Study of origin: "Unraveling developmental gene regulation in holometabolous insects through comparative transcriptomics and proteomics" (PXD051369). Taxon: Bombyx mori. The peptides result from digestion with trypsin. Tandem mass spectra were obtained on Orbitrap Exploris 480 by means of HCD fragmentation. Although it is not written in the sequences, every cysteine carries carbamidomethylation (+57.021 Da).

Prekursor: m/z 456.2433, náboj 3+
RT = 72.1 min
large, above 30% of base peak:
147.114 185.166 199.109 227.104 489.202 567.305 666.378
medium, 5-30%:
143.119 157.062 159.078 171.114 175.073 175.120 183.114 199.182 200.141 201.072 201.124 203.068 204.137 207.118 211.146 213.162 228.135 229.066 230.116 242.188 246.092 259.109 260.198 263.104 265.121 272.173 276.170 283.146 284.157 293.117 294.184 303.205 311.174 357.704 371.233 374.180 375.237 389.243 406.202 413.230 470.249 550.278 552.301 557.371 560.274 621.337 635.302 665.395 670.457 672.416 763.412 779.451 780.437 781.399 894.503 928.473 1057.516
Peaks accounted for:
y5+	567.305
a2+	185.166
y6+	666.378
internal PEFD	489.202
y8+	928.473
y4+	470.249
y5++	284.157
y1+	175.120
b2+	213.162
y7+	781.399
y9+	1057.516
y2+	276.170
y5-NH3+	550.278
y3++	207.118
y3+	413.230
Top candidate: VIPEFDVPGHTR
Assignment confidence: confident, 99%
Alternatives: none found
Mods: none | Formula: C62H95N17O18 | Precursor mass error: +2.9 ppm | Bond coverage: 10 of 11 | Measured neutral mass: 1365.708 Da